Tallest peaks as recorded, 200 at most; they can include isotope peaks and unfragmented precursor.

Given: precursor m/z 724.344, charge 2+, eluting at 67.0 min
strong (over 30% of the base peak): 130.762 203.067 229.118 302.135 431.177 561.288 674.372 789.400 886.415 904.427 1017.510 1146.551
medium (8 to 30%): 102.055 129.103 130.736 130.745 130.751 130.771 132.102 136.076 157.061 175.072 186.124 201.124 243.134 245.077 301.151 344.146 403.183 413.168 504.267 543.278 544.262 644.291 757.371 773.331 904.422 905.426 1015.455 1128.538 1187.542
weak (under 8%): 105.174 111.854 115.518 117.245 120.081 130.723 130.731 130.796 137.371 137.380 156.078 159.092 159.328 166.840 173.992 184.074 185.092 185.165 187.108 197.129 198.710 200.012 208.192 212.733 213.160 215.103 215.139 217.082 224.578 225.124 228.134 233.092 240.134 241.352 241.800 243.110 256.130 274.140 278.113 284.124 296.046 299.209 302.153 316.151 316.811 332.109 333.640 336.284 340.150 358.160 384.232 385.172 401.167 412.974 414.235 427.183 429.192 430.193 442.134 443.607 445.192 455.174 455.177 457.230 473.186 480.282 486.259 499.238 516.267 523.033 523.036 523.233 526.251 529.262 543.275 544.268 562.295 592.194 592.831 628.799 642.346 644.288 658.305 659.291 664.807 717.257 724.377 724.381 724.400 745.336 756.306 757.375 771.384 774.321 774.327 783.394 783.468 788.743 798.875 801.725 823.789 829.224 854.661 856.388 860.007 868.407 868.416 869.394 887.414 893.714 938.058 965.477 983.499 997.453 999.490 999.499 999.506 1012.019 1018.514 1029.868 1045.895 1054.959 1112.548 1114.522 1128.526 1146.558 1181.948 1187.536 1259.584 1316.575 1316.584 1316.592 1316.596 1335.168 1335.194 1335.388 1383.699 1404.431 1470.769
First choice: SDVELDDLGKDEL, confident
Chemical formula: C60H98N14O27 | Monoisotopic mass: 1446.6726 Da | Bond coverage: 10 of 12 | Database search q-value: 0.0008 | Protein match: Protein disulfide-isomerase A6 (PDIA6, Q15084) | Order not fixed by the main ion series: S1-D2, K10-D11
Marked peaks:
102.055: immonium E
132.102: y_1
175.072: a_2
186.124: int. GK
187.108: int. DV-CO
201.124: int. VE-CO
203.067: b_2
215.103: int. DV
217.082: int. DE-CO
229.118: int. VE
243.134: y_2-H2O
245.077: int. DE
274.140: a_3
284.124: b_3-H2O
299.209: int. LGK
301.151: int. GKD
302.135: b_3
302.153: int. GKD 13C
344.146: int. DVE
358.160: y_3-H2O
401.167: int. DDLG
403.183: a_4
413.168: b_4-H2O
414.235: int. DLGK
430.193: int. GKDE
431.177: b_4
457.230: int. DVEL
473.186: int. ELDD
486.259: y_4-H2O
504.267: y_4
516.267: a_5
526.251: b_5-H2O
543.278: y_5-H2O
544.262: b_5
561.288: y_5
562.295: y_5 13C
659.291: b_6
674.372: y_6
756.306: b_7-H2O
771.384: y_7-H2O
774.321: b_7
789.400: y_7
869.394: b_8-H2O
886.415: y_8-H2O
887.414: y_8-H2O 13C
904.427: y_8
905.426: y_8 13C
999.506: y_9-H2O
1017.510: y_9
1018.514: y_9 13C
1128.538: y_10-H2O
1146.551: y_10
1187.542: b_11
1316.592: b_12

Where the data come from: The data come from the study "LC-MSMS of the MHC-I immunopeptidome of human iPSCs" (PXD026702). The origin of the sample is Homo sapiens. Take into account that no protease digestion was applied to these peptides. The mass spectrometer used for acquisition was Q Exactive HF.